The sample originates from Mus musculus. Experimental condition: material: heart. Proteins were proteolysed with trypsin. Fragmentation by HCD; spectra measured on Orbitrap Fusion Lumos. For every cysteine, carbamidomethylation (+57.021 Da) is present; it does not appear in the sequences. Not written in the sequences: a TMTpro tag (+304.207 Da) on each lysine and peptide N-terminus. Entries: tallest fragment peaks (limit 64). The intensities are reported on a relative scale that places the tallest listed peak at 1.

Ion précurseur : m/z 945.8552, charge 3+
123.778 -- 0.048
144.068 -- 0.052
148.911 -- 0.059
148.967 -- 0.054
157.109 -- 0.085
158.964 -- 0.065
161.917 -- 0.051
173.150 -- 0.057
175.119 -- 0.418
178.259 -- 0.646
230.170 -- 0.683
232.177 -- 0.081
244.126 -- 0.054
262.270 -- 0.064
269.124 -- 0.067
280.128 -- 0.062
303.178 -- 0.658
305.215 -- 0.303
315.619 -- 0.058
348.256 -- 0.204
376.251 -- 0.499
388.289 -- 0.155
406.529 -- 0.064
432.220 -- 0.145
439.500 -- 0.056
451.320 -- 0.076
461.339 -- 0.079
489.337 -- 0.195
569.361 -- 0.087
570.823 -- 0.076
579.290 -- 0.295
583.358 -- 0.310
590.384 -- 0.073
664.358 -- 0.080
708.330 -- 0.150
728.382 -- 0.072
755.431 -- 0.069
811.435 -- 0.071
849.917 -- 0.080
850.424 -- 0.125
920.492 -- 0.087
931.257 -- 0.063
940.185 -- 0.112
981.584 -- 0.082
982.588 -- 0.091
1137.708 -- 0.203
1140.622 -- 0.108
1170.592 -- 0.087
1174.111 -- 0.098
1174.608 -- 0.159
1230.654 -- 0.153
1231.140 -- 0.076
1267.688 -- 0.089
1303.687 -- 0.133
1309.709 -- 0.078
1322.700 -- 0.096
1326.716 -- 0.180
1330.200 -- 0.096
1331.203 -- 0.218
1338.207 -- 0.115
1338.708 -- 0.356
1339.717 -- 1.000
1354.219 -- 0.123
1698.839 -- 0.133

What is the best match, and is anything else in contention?
AITKDENEWKEFEQR - 99%

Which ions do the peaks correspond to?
[(175.119, "y1+"), (303.178, "y2+"), (432.220, "y3+"), (579.290, "y4+"), (708.330, "y5+"), (1140.622, "y6+"), (570.823, "y6++"), (1326.716, "y7+"), (728.382, "y8++"), (1698.839, "y10+"), (849.917, "y10++"), (1174.111, "y13++"), (1230.654, "y14++"), (376.251, "b1+"), (489.337, "b2+"), (590.384, "b3+"), (1137.708, "b5+"), (569.361, "b5++"), (755.431, "b8++"), (157.109, "y1-H2O+"), (1322.700, "b14-NH3++"), (348.256, "a1+"), (461.339, "a2+"), (940.185, "prec-NH3+++"), (305.215, "tag ion"), (850.424, "y10++ M+1"), (1174.608, "y13++ M+1")]

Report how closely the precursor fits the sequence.
Calculation gives m/z 945.8534, hence an error of +1.9 ppm.

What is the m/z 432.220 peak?
Assignment for m/z 432.220: y3+, i.e. the last 3 residues (EQR), charge 1+.